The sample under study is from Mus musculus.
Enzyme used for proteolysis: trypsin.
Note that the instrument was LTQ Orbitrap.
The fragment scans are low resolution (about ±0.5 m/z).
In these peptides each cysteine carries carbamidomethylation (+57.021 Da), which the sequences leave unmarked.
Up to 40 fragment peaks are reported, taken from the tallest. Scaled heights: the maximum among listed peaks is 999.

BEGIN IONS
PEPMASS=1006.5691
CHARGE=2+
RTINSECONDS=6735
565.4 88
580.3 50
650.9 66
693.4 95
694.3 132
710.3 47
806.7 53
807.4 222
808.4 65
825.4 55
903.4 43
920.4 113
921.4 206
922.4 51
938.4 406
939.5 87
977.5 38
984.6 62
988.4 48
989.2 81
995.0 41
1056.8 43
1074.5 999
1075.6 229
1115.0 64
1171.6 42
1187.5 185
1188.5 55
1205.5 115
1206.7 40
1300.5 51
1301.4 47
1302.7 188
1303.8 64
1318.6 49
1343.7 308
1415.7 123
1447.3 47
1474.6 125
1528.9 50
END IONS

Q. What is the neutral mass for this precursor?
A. Mass (neutral) 2011.124 Da, computed as (m/z − 1.00728) × 2.

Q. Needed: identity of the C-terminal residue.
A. Arginine (R)

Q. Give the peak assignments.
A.
- y6, 565.4
- y7 +E, 694.3
- y10 +GII, 977.5
- y11 +P, 1074.5
- y12 +L, 1187.5
- y13 +D, 1302.7
- y14 +L, 1415.7
- y15 +L, 1528.9
- b7, 710.3
- b8 +D, 825.4
- b9 +L, 938.4
- b12 +PGI, 1205.5
- b13 +I, 1318.6
- y9-NH3, 903.4
- b6-NH3, 580.3
- b7-NH3, 693.4
- b9-NH3, 921.4
- b13-H2O, 1300.5
- y8 or b8-H2O, 807.4
- y9 or b9-H2O, 920.4
- b9-NH3 isotope, 922.4
- b9 isotope, 939.5
- y11 isotope, 1075.6
- b12 isotope, 1206.7
- b13-H2O isotope, 1301.4
- y13 isotope, 1303.8

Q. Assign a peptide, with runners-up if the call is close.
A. GANIQLLDLPGIIEGAAQGR(+6) - confident

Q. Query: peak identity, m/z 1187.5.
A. What appears at m/z 1187.5 is y12, namely the last 12 residues (LPGIIEGAAQGR), charge 1+.